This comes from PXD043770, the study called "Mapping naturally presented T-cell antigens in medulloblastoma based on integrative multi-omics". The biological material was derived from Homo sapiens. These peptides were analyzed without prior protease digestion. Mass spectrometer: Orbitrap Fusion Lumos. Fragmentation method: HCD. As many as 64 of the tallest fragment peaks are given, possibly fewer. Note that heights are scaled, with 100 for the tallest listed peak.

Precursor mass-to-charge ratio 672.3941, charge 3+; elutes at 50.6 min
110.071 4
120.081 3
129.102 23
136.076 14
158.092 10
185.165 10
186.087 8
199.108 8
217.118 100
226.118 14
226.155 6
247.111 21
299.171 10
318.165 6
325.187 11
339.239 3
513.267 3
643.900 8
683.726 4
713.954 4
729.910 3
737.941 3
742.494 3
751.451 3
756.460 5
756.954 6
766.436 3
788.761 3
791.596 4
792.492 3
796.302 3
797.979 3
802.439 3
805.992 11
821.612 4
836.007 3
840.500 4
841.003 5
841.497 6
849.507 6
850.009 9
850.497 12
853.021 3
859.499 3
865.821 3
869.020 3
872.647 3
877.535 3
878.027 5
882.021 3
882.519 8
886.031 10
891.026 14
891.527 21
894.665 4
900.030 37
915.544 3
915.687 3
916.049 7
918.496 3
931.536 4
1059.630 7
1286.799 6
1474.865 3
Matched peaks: immonium Y at 136.08, a2 at 158.09, b2 at 186.09, y2-H2O at 199.11, y2 at 217.12, PQ internal at 226.12, b3 at 299.17, y3 at 318.17, VPQ internal at 325.19, PQVST internal at 513.27, b11^2 at 643.90, b13^2 at 756.46, b14^2 at 805.99, b15-H2O^2 at 840.50, b15-H2O^2 M+1 at 841.00, b15-H2O^2 M+2 at 841.50, b15^2 at 849.51, b15^2 M+1 at 850.01, y15-NH3^2 at 850.50, b16-H2O^2 at 891.03, b16-H2O^2 M+1 at 891.53, b16^2 at 900.03, y16^2 at 915.54, y16^2 M+1 at 916.05, b8 at 931.54, b9 at 1059.63, b11 at 1286.80
Match: NALLVRYTKKVPQVSTPT - secure
Molecular formula: C91H155N25O26; Error: +1.5 ppm; Intensity explained: 65%; Bonds covered: 9 of 17; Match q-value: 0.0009; Organism: Homo sapiens; Neutral mass: 2014.160 Da